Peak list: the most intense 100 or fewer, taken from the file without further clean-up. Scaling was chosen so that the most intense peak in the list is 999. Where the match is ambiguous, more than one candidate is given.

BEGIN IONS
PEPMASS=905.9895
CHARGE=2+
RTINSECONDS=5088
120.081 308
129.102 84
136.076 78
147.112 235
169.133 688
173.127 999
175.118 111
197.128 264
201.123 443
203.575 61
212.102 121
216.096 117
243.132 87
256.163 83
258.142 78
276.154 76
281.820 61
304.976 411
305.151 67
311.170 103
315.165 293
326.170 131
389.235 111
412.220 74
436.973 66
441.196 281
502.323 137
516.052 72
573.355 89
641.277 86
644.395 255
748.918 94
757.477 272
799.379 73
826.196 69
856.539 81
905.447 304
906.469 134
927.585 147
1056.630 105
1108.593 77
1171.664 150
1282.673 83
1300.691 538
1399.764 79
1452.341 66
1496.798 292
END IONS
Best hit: SLNPVEDEAVIAALLEK [high]
Modified residues: none; Chemical formula: C80H135N19O28; Error: -4.4 ppm; Explained intensity: 76%; Protein: RNA cytosine C(5)-methyltransferase NSUN2 (Nsun2, Q1HFZ0); Location: 322-338; Species: Mus musculus; Termini: one end was not made by the enzyme; Order taken from the database: S1-L2
Assignments:
y1: 147.112
y2: 276.154
y3: 389.235
y4: 502.323
y5: 573.355
y6: 644.395
y7: 757.477
y8: 856.539
y9: 927.585
y10: 1056.630
y11: 1171.664
y12: 1300.691
y13: 1399.764
y14: 1496.798
y14++: 748.918
b2: 201.123
b3: 315.165
b4: 412.220
y1-H2O: 129.102
y2-H2O: 258.142
y12-H2O: 1282.673
a2: 173.127
int. PV-CO: 169.133
int. PV: 197.128
int. NP: 212.102
int. LE: 243.132
int. IAA: 256.163
int. NPV: 311.170
int. PVE: 326.170
int. PVED: 441.196
int. PVEDEA: 641.277

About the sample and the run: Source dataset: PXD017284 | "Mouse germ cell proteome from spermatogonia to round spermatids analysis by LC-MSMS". Organism: Mus musculus. Experimental condition: material: male germ cells; fraction: fraction 1. Cleavage enzyme: trypsin. Which instrument and fragmentation? Q Exactive HF and HCD.